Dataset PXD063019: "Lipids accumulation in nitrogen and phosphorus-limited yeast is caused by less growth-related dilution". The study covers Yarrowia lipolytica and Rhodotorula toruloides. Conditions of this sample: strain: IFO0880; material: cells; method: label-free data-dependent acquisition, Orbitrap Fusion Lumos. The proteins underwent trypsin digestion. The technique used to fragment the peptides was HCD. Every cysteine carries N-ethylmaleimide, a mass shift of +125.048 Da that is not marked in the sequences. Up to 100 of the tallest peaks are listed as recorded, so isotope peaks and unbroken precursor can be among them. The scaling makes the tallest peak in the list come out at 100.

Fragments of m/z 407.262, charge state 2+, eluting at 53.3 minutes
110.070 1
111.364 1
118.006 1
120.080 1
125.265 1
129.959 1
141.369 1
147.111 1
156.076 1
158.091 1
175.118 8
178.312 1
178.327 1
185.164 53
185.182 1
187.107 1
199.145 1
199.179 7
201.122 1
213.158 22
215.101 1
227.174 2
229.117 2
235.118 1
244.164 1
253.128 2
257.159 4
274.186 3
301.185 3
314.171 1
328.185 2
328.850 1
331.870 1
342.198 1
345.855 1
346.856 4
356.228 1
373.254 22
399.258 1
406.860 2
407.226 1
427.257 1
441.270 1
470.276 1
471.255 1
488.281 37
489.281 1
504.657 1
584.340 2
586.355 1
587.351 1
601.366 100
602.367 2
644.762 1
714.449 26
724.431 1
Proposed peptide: VLIDVVR [99%]
Modified residues: none
Chemical formula: C37H68N10O10
Intensity explained: 93%
Bond coverage: 6 of 6
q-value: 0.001
Assigned peaks:
- y1-NH3, 158.091
- y1, 175.118
- a2, 185.164
- internal DV-CO, 187.107
- internal VV, 199.145
- internal LI-CO, 199.179
- internal ID-CO, 201.122
- b2, 213.158
- internal DV, 215.101
- internal LI, 227.174
- internal ID, 229.117
- y2-NH3, 257.159
- y2, 274.186
- y5 2+, 301.185
- internal DVV, 314.171
- internal IDV, 328.185
- internal LID, 342.198
- y3-NH3, 356.228
- y3, 373.254
- internal IDVV, 427.257
- b4, 441.270
- y4-H2O, 470.276
- y4-NH3, 471.255
- y4, 488.281
- y4 isotope, 489.281
- y5-NH3, 584.340
- y5, 601.366
- y5 isotope, 602.367
- y6, 714.449